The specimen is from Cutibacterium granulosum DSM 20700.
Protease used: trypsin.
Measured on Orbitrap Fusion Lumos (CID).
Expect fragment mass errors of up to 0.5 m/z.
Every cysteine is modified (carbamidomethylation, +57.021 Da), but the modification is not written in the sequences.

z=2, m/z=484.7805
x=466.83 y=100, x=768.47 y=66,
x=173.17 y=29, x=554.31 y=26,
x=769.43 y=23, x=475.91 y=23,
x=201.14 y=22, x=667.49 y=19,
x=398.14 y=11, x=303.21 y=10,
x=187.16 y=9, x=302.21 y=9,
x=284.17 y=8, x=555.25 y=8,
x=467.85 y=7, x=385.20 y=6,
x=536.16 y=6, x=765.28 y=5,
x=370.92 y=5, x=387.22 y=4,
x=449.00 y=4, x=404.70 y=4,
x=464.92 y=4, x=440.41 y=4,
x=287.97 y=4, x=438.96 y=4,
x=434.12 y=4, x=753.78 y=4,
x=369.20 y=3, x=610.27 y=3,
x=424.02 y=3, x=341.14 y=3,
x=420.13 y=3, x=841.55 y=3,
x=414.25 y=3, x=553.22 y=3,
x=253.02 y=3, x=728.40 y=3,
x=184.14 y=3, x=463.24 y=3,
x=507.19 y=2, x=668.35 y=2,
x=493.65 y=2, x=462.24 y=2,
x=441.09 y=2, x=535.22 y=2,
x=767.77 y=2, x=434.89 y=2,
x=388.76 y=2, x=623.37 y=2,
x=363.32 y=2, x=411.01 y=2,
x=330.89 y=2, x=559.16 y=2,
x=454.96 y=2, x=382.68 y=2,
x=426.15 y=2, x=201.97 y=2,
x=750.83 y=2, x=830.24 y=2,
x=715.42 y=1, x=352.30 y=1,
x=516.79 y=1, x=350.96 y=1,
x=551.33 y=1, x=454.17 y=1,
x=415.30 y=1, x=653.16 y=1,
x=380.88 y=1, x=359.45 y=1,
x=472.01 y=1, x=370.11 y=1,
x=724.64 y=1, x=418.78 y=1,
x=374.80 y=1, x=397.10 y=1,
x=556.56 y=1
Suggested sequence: TVTIGVGHGK
Confidence in the match: very high
Mods: none | Calculated mass: 967.5451 Da | Mass error: +1.4 ppm | Intensity explained: 50% | Cleavages seen: 5 of 9 | Residues the ladder does not order: T1-V2, G5-V6, H8-K10
Ions assigned: 173.17: a2; 187.16: y2-NH3; 201.14: b2; 284.17: b3-H2O; 302.21: b3; 341.14: y3; 387.22: a4; 398.14: y4; 475.91: precursor-H2O(2+); 554.31: y6; 555.25: y6 13C; 667.49: y7; 668.35: y7 13C; 768.47: y8; 769.43: y8 13C